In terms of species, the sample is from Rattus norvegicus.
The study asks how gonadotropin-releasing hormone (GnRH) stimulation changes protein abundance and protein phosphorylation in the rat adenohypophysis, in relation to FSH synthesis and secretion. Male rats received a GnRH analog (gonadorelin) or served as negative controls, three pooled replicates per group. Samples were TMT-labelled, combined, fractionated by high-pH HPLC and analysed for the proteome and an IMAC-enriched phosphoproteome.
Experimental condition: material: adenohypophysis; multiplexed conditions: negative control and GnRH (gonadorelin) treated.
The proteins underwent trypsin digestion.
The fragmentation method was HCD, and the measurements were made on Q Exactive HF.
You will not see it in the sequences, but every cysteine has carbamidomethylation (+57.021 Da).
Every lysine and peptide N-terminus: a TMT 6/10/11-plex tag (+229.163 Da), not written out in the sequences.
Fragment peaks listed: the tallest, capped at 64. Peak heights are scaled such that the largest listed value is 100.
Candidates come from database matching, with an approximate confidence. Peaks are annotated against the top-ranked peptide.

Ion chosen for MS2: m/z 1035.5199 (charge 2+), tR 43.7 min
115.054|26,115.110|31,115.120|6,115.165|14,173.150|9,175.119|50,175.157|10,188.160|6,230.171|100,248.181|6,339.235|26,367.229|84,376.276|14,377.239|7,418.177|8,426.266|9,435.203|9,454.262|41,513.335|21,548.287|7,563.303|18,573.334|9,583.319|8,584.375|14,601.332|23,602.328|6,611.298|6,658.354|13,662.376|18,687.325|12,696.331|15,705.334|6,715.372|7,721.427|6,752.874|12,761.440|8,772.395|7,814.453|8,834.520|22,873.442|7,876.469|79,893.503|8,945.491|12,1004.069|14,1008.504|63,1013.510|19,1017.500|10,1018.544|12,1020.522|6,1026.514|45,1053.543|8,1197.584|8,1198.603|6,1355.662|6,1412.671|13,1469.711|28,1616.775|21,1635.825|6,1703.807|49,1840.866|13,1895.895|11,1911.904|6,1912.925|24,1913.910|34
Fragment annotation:
y1 +R: 175.119
y3 +ME: 435.203
y4 +L: 548.287
y9: 1053.543
y11 +GS: 1197.584
y13 +GT: 1355.662
y14 +G: 1412.671
y15 +G: 1469.711
y16 +F: 1616.775
y17 +S: 1703.807
b1 +H: 367.229
b2 +S: 454.262
b3 +F: 601.332
b4 +G: 658.354
b5 +G: 715.372
b6 +G: 772.395
b7 +T: 873.442
b9 +GS: 1017.500
b11++ +GF: 611.298
b13++ +TS: 705.334
b15 +LL: 1635.825
y3-NH3: 418.177
b3-H2O: 583.319
b13-H2O++: 696.331
b14-H2O++: 752.874
a1: 339.235
a2: 426.266
a3: 573.334
precursor-H2O++: 1026.514
whole tag: 230.171
ID: HSFGGGTGSGFTSLLMER (near certain)
Mods: only the fixed ones | Error: +2.4 ppm | Explained intensity: 53% | Cleavage: one end was not made by the enzyme | Order not fixed by the main ion series: G8-S9, G10-F11, T12-S13, M16-E17